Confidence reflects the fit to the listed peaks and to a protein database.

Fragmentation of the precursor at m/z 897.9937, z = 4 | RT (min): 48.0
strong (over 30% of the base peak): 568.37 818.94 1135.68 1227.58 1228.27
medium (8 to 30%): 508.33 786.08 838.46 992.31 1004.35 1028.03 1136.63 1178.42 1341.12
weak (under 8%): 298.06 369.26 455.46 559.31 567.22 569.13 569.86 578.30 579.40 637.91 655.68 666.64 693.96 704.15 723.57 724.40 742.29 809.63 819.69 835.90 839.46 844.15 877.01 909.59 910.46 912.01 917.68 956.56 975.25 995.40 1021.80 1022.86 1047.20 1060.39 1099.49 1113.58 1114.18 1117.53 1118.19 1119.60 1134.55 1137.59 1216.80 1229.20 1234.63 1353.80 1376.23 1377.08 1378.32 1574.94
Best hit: [TMTpro]-K[TMTpro]K[TMTpro]GQEADLEAGGEEVPEAN[Deamidated]GSAGK[TMTpro], probable
Molecular formula: C129[13C]28H258N32[15N]8O53 | Error: +0.9 ppm | Explained intensity: 68% | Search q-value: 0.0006 | Protein match: Cell growth-regulating nucleolar protein (LYAR, Q9NX58) | Taxon: Homo sapiens | Measured neutral mass: 3587.946 Da | Order not shown by the fragments: K2-Q4, E5-A10, G11-E13, P16-E17, G20-S21, G23-K24
Explained peaks: {"b15(3+)": 818.94, "b15(2+)": 1227.58, "y9": 1135.68, "y9(2+)": 568.37, "y6": 838.46, "b14(3+)": 786.08, "y2": 508.33, "b21(3+)": 1004.35, "y9+i": 1136.63, "b22(3+)": 1028.03, "b17(2+)": 1341.12, "b14(2+)": 1178.42, "b10(2+)": 992.31, "y3": 579.40, "y7": 909.59, "y5": 723.57, "b13(2+)": 1113.58, "y5+i": 724.40, "b1(2+)": 369.26, "y20(2+)": 1118.19, "b18(2+)": 1376.23, "y7+i": 910.46, "y7(2+)": 455.46, "y10": 1234.63}

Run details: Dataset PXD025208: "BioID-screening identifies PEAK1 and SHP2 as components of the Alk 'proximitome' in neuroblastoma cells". The origin of the sample is Homo sapiens. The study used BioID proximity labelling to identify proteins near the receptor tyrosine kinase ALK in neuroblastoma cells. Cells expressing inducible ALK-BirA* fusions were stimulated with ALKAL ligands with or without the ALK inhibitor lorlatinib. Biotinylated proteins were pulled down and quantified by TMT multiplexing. Recorded for this sample: strain: neuroblastoma cell line expressing inducible ALK-BirA*; material: cells; extract: streptavidin pull-down of biotinylated proteins. The proteins had been digested by trypsin. Setup: Orbitrap Fusion Lumos, CID. Fragment masses are of low resolution, good to about 0.5 m/z.